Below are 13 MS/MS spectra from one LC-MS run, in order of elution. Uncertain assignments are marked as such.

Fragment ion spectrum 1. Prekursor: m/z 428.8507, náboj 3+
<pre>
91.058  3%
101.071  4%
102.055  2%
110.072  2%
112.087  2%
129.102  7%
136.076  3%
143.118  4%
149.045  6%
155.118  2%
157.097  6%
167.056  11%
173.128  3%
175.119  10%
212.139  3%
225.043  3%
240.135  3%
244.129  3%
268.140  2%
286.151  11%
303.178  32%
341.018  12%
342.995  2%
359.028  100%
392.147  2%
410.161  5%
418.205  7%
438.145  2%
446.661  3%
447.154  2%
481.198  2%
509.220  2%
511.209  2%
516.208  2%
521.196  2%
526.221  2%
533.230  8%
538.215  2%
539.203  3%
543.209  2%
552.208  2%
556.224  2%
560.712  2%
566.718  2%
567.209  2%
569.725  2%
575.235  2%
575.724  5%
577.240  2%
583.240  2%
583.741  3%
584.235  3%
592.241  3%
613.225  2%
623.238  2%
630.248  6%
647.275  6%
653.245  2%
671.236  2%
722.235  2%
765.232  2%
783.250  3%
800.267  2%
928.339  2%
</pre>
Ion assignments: -
Best match: unknown

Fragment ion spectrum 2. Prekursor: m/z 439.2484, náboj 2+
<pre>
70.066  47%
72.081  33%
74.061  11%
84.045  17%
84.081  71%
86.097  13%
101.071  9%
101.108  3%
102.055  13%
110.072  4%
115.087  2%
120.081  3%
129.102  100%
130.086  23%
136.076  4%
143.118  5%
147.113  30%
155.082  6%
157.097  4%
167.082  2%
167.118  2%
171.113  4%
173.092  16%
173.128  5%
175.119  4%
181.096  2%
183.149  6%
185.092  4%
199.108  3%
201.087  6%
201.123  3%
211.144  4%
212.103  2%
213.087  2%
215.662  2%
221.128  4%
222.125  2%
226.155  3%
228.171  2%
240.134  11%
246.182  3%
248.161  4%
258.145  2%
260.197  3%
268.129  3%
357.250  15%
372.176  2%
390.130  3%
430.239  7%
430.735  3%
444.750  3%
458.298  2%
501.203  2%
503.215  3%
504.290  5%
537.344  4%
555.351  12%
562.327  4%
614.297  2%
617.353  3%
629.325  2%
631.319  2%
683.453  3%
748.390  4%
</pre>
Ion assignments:
mz,ion
72.081,immonium V
84.045,immonium E-H2O
84.081,immonium K-NH3
86.097,immonium L/I
101.108,a1
102.055,immonium E
129.102,y1-H2O
130.086,y1-NH3
147.113,y1
228.171,y2-H2O
246.182,y2
372.176,internal EEL
390.130,internal MEE
430.239,precursor-NH3++
501.203,b4-NH3
503.215,internal MEEL
617.353,y5
631.319,b5
748.390,y6
Best match: KMEELVK picked at isotope +1, low

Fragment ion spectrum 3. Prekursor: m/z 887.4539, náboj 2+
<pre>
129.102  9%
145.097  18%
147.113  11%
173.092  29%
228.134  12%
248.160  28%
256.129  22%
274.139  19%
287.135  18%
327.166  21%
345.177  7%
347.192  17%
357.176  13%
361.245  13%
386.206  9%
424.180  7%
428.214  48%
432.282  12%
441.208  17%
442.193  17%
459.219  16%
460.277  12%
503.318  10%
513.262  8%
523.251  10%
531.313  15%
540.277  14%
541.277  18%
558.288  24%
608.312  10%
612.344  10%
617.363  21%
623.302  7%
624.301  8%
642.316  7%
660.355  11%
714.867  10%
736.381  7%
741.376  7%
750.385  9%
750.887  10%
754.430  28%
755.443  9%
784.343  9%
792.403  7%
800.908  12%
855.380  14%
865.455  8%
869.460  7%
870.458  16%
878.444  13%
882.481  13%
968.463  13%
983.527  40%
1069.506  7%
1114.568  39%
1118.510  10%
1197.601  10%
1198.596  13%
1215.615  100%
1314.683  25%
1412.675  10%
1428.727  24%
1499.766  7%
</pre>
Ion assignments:
mz,ion
129.102,y1-H2O
145.097,a2
147.113,y1
173.092,b2
248.160,y2
256.129,b3-H2O
274.139,b3
287.135,internal TAN
327.166,b4-H2O
345.177,b4
361.245,y3
386.206,internal TANV
432.282,y4
441.208,b5-H2O
442.193,b5-NH3
459.219,b5
503.318,y5
540.277,b6-H2O
541.277,b6-H2O iso1
558.288,b6
608.312,y11++
617.363,y6
714.867,y13++
741.376,y14-H2O++
750.385,y14++
750.887,y14++ iso1
792.403,y15-NH3++
800.908,y15++
865.455,y8-NH3
878.444,precursor-NH3++
882.481,y8
983.527,y9
1114.568,y10
1197.601,y11-H2O
1198.596,y11-NH3
1215.615,y11
1314.683,y12
1428.727,y13
1499.766,y14
Best match: TATANVTMTQHNAALTK picked at isotope +1, very high
Modifications: none
Theoretical neutral mass: 1771.8887 Da
Protein's organism: Segatella baroniae

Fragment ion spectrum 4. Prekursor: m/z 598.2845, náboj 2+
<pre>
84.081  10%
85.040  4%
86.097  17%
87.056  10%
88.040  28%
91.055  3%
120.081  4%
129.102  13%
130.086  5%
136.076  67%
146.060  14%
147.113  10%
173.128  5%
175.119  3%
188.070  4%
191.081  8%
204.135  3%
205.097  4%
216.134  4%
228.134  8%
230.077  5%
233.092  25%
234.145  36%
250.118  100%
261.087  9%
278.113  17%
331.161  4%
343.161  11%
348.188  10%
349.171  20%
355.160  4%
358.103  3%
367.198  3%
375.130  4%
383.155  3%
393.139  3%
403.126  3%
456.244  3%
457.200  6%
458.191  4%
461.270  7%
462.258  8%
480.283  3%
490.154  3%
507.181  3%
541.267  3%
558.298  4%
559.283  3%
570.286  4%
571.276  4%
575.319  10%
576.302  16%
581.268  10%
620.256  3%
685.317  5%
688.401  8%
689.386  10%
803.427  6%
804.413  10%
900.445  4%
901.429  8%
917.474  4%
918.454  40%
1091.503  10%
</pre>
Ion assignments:
mz,ion
84.081,immonium K-NH3
86.097,immonium L/I
87.056,a1
88.040,immonium D
129.102,y1-H2O
130.086,y1-NH3
136.076,immonium Y
147.113,y1
216.134,y2-H2O
228.134,internal IN
230.077,internal ND
234.145,y2
250.118,a2
261.087,b2-NH3
278.113,b2
331.161,y3-H2O
343.161,internal NDI
349.171,y3
375.130,b3-NH3
393.139,internal YND
456.244,internal DINL
462.258,y4
490.154,b4-NH3
507.181,b4
541.267,y9++
558.298,y5-H2O
559.283,y5-NH3
576.302,y5
620.256,b5
689.386,y6
804.413,y7
900.445,y8-H2O
901.429,y8-NH3
918.454,y8
Best match: NYNDINLN(deam)SK, high; NYNDIN(deam)LNSK, very low
Localization is not certain.
Modifications: deamidation on N8
Theoretical neutral mass: 1194.5517 Da
Protein's organism: Segatella baroniae

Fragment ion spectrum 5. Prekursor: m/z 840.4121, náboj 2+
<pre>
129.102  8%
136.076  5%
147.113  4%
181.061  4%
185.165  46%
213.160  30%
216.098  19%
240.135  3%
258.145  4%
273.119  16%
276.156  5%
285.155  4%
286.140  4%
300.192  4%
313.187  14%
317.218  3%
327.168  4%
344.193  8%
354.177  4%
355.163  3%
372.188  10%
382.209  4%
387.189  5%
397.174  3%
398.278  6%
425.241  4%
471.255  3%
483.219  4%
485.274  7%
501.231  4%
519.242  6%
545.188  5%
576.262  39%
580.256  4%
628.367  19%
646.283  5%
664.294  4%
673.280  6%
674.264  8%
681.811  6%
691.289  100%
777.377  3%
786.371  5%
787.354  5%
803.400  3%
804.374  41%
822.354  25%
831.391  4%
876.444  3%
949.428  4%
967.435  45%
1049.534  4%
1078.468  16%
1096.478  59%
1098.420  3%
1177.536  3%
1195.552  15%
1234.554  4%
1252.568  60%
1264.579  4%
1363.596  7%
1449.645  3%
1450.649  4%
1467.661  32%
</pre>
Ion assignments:
mz,ion
129.102,y1-H2O
136.076,immonium Y
147.113,y1
185.165,a2
213.160,b2
216.098,internal SQ
258.145,y2-H2O
273.119,internal SQG
276.156,y2
285.155,internal QGV
286.140,internal GVE
300.192,b3
372.188,internal VSQG
387.189,y3-H2O
485.274,b5
501.231,y4-H2O
519.242,y4
576.262,y5
673.280,y6-H2O
674.264,y6-NH3
681.811,y12-H2O++
691.289,y6
786.371,y7-H2O
787.354,y7-NH3
804.374,y7
876.444,b8
949.428,y8-H2O
967.435,y8
1078.468,y9-H2O
1096.478,y9
1177.536,y10-H2O
1195.552,y10
1234.554,y11-H2O
1252.568,y11
1363.596,y12-NH3
1449.645,y13-H2O
1450.649,y13-H2O iso1
1467.661,y13
Best match: IVSQGVEYIN(deam)GNEEK, very high
Modifications: deamidation on N10
Theoretical neutral mass: 1678.8050 Da
Protein's organism: Segatella baroniae

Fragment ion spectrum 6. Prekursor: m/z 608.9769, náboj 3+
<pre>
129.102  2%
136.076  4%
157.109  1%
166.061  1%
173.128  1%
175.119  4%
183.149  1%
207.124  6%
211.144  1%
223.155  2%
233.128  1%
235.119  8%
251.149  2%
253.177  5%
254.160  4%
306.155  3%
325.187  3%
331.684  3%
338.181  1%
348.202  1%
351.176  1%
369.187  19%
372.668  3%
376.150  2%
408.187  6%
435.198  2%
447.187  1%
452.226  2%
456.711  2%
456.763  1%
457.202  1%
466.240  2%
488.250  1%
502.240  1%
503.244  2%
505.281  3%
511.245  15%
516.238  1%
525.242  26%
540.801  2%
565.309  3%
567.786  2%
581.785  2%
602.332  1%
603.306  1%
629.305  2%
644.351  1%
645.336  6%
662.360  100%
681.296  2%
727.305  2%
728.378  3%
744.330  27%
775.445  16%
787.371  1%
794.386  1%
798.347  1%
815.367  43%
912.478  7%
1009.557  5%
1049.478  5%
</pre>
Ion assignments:
mz,ion
136.076,immonium Y
157.109,y1-H2O
175.119,y1
183.149,internal IP-CO
207.124,internal PH-CO
211.144,internal IP
223.155,internal HI-CO
235.119,internal PH
251.149,internal HI
254.160,b2
306.155,internal APH
325.187,internal PLN
331.684,y5++
338.181,y2
348.202,internal PHI
351.176,b3-H2O
369.187,b3
372.668,b6++
376.150,internal DPY
408.187,b7++
435.198,y3-NH3
447.187,internal PYDA
452.226,y3
456.711,b8++
466.240,b4
488.250,internal PLNY
505.281,y8++
516.238,b9-H2O++
525.242,b9++
540.801,y9++
565.309,y4
581.785,b10++
629.305,b5
645.336,y5-NH3
662.360,y5
681.296,internal PYDAPH
727.305,b6-NH3
728.378,y12++
744.330,b6
775.445,y6
787.371,a7
798.347,b7-NH3
815.367,b7
1009.557,y8
1049.478,b9
Best match: RPDPYDAPHIPLNYR picked at isotope +1, very high
Modifications: none
Theoretical neutral mass: 1822.9115 Da
Protein's organism: Segatella baroniae

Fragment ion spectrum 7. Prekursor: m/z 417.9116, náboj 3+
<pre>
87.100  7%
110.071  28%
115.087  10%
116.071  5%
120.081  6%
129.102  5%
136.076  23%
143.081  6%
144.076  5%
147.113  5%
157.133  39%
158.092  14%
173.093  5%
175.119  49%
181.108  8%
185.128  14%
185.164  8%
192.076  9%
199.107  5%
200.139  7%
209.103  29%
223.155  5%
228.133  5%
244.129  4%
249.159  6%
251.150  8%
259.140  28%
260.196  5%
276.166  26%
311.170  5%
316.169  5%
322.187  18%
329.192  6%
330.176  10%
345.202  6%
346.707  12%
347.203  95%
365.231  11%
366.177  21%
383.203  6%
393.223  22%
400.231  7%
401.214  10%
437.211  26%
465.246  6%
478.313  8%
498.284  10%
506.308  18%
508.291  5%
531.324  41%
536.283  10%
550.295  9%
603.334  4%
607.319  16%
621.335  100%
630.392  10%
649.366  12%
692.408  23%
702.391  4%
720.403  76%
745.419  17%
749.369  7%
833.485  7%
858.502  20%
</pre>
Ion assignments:
mz,ion
110.071,immonium H
115.087,internal AA-CO
143.081,internal AA
157.133,a2
158.092,y1-NH3
173.093,internal AT
175.119,y1
181.108,internal AH-CO
185.128,b2
209.103,internal AH
223.155,internal HL-CO
244.129,internal AAT
251.150,internal HL
259.140,y2-NH3
276.166,y2
311.170,b6++
322.187,internal LAH
329.192,y3-H2O
330.176,y3-NH3
347.203,y3
365.231,a4
366.177,internal HLD
393.223,b4
400.231,y4-H2O
401.214,y4-NH3
437.211,internal AHLD
465.246,internal HLDV
478.313,a5
498.284,y9++
506.308,b5
531.324,y5
621.335,b6
630.392,y6
692.408,a7
702.391,b7-H2O
720.403,b7
745.419,y7
833.485,b8
858.502,y8
Best match: ALAHLDVLAATR picked at isotope +1, very high
Modifications: none
Theoretical neutral mass: 1249.7143 Da
Protein's organism: Segatella baroniae

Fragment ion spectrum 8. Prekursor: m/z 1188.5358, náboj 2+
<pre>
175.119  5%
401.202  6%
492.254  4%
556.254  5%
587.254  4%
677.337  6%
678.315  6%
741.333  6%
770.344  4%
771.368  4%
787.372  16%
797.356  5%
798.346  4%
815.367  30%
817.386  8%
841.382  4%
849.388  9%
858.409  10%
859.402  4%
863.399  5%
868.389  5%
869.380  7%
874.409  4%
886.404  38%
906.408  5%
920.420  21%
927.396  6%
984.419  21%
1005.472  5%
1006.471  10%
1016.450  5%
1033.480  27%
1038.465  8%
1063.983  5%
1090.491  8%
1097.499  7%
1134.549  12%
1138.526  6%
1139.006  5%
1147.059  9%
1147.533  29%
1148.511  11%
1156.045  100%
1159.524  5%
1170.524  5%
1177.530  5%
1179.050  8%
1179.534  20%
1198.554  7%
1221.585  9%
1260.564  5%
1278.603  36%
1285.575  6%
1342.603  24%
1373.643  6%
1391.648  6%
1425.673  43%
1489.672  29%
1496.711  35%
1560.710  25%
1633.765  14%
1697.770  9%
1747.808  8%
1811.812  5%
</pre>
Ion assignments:
mz,ion
175.119,y1
401.202,b4
492.254,y4-CH4SO
556.254,y4
677.337,y6-CH4SO
678.315,b6
741.333,y6
787.372,a7
797.356,b7-H2O
798.346,b7-NH3
815.367,b7
817.386,y16-CH4SO++
849.388,y16++
858.409,a8
863.399,y8-CH4SO
868.389,b8-H2O
869.380,b8-NH3
874.409,y17-CH4SO++
886.404,b8
906.408,y17++
920.420,y9-CH4SO
927.396,y8
984.419,y9
1005.472,a9
1006.471,y19-CH4SO++
1016.450,b9-NH3
1033.480,b9
1038.465,y19++
1090.491,b10
1097.499,y10
1134.549,y11-CH4SO
1156.045,precursor-CH4SO++
1159.524,b11-H2O
1177.530,b11
1179.534,precursor-NH3++
1198.554,y11
1221.585,y12-CH4SO
1260.564,b12-H2O
1278.603,y13-CH4SO
1285.575,y12
1342.603,y13
1373.643,b13-H2O
1391.648,b13
1425.673,y14-CH4SO
1489.672,y14
1496.711,y15-CH4SO
1560.710,y15
1633.765,y16-CH4SO
1697.770,y16
1747.808,y17-CH4SO
1811.812,y17
Best match: ALDTYNHAFGSTIGGENASFM(ox)R picked at isotope +1, very high
Modifications: oxidation on M21
Theoretical neutral mass: 2374.0648 Da
Protein's organism: Segatella baroniae

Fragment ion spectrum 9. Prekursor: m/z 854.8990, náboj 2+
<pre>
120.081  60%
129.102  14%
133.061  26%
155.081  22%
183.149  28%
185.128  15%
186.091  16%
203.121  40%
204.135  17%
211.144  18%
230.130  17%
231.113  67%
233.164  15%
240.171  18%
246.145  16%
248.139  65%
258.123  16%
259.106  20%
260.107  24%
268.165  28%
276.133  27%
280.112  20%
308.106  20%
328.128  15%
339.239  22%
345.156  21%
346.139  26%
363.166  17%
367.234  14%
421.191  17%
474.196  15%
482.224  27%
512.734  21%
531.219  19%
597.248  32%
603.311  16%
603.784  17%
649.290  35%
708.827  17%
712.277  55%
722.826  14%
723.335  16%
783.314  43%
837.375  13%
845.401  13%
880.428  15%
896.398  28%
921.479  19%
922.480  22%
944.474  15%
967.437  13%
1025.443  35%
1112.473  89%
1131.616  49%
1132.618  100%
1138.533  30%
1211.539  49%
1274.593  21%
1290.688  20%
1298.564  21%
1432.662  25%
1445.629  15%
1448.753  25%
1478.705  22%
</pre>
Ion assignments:
mz,ion
120.081,immonium F
133.061,y1
246.145,y2
248.139,a2
258.123,b2-H2O
259.106,b2-NH3
276.133,b2
345.156,b3-H2O
346.139,b3-NH3
363.166,b3
421.191,internal IC(cam)F
474.196,b5-NH3
512.734,b11-H2O++
531.219,b6-NH3
722.826,b14-H2O++
845.401,precursor-H2O++
967.437,b10-H2O
1025.443,b11-NH3
1138.533,b12-NH3
1274.593,y12
1298.564,b13-NH3
1432.662,y14
1445.629,b14-NH3
Best match: QFSAGGVNSHGIC(cam)FLN picked at isotope +1, high
Modifications: carbamidomethylation on C13
Theoretical neutral mass: 1706.7835 Da
Protein's organism: Segatella baroniae

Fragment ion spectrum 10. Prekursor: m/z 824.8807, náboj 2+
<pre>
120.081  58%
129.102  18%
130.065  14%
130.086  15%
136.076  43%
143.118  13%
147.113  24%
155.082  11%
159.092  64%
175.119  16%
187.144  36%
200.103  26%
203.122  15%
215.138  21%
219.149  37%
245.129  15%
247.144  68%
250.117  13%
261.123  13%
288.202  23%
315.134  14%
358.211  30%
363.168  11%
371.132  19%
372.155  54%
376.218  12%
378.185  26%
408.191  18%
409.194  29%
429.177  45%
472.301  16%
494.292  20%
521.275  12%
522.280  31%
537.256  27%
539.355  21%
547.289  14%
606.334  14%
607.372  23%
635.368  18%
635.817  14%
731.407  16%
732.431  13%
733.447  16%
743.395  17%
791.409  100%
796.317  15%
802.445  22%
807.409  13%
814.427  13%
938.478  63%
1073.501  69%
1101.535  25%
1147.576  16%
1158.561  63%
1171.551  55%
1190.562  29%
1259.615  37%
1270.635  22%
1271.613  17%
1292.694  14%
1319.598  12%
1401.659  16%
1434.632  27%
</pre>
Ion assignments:
mz,ion
120.081,immonium F
136.076,immonium Y
159.092,immonium W
175.119,y1
371.132,b3-H2O
408.191,internal YFP
791.409,y7
938.478,y8
1101.535,y9
1158.561,y10
1259.615,y11
Best match: DSWTGYFPVTTMSR picked at isotope +1, high
Modifications: none
Theoretical neutral mass: 1646.7399 Da
Protein's organism: Segatella baroniae

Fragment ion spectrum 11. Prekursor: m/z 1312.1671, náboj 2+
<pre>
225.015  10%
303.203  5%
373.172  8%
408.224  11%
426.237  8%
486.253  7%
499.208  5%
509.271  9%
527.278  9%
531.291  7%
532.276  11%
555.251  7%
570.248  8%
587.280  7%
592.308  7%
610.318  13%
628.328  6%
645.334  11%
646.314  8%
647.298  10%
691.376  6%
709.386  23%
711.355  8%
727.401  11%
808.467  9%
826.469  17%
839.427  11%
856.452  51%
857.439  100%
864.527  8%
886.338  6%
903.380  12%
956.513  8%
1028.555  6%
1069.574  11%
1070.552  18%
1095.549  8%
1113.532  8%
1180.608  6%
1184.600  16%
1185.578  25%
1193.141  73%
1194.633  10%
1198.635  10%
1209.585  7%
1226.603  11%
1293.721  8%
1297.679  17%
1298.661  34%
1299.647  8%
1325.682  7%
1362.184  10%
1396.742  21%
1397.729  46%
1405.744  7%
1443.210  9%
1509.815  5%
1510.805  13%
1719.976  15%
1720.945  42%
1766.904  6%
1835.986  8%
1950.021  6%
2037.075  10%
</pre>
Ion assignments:
mz,ion
303.203,y3
499.208,b6-NH3
532.276,y5
570.248,b7-NH3
587.280,b7
647.298,y6
839.427,y8-H2O
857.439,y8
886.338,b10-NH3
903.380,b10
956.513,y9
1070.552,y10
1113.532,b12
1185.578,y11
1209.585,b13-NH3
1226.603,b13
1297.679,a14
1298.661,y12
1325.682,b14
1397.729,y13
1510.805,y14
1720.945,y16
1766.904,b18
1835.986,y17
1950.021,y18
2037.075,y19
Best match: GGSSLNASNDPLIVIDNVPIDNN(deam)GVK, moderate; GGSSLNASNDPLIVIDNVPIDN(deam)NGVK, very low
Localization is not certain.
Protein's organism: Segatella baroniae

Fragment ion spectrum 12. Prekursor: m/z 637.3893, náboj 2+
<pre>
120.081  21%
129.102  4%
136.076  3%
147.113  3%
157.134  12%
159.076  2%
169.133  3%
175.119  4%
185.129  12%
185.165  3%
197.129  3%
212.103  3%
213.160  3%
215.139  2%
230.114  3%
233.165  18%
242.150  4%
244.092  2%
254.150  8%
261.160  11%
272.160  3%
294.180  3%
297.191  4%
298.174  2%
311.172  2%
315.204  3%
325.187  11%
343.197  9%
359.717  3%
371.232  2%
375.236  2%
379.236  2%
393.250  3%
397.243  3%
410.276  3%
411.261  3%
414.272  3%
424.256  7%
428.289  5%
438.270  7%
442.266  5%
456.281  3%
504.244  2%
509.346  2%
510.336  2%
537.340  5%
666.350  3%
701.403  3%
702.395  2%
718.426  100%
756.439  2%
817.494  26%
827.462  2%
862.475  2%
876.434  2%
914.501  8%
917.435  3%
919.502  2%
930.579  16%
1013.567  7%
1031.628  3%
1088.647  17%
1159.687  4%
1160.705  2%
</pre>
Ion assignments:
mz,ion
120.081,immonium F
157.134,a2
159.076,internal GT
169.133,internal VP-CO
175.119,y1
185.129,b2
185.165,internal LV-CO
197.129,internal VP
212.103,internal AGT-H2O
213.160,internal LV
215.139,internal TL
230.114,internal AGT
242.150,b3
254.150,internal GTL-H2O
272.160,internal GTL
315.204,a4
325.187,b4-H2O
343.197,b4
359.717,y6++
371.232,internal GTLV
375.236,y3
411.261,internal TLVP
428.289,a5
438.270,b5-H2O
456.281,b5
537.340,b6-H2O
701.403,y6-NH3
718.426,y6
817.494,y7
930.579,y8
1031.628,y9
1088.647,y10
1159.687,y11
Best match: LAGTLVPVFSLR picked at isotope +1, very high
Modifications: none
Theoretical neutral mass: 1271.7602 Da
Protein's organism: Segatella baroniae

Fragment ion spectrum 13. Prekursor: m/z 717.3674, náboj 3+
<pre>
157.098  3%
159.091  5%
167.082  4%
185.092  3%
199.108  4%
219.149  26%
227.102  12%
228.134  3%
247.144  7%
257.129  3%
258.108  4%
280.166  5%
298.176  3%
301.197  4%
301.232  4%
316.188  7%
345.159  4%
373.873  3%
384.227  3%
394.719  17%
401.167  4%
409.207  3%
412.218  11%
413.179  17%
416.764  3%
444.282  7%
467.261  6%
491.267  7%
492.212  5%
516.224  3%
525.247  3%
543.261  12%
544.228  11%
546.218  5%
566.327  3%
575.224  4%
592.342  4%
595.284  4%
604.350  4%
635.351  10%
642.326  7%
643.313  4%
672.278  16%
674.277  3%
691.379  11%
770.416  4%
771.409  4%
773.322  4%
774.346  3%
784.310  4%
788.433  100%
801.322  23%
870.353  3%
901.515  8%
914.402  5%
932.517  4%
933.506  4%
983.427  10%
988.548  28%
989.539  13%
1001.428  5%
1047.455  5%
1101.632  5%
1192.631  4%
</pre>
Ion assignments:
mz,ion
157.098,internal PS-CO
159.091,immonium W
167.082,internal PS-H2O
185.092,internal PS
199.108,internal PE-CO
219.149,a2
227.102,internal PE
228.134,internal LN
247.144,b2
258.108,internal QE
280.166,internal SLP-H2O
298.176,internal SLP
345.159,internal NMV
394.719,y7++
412.218,internal PSLN
413.179,internal PEW
491.267,y4
543.261,internal PSLNM
575.224,internal EWMQ
604.350,y5
642.326,internal PSLNMV
672.278,internal PEWMQ
691.379,y6
770.416,y7-H2O
771.409,y7-NH3
788.433,y7
801.322,internal PEWMQE
901.515,y8
988.548,y9
1047.455,b8
1101.632,y10
Best match: FVPEWMQEISLPSLNMVK picked at isotope +2, high
Modifications: none
Theoretical neutral mass: 2147.0795 Da
Protein's organism: Segatella baroniae

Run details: The sample derives from Segatella baroniae B14. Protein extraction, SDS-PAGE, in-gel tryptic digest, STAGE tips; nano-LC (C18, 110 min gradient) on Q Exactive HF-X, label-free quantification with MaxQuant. Conditions of this sample: strain: B14; material: cells; medium: M2-B. enzyme=trypsin. Tandem mass spectra were obtained by HCD.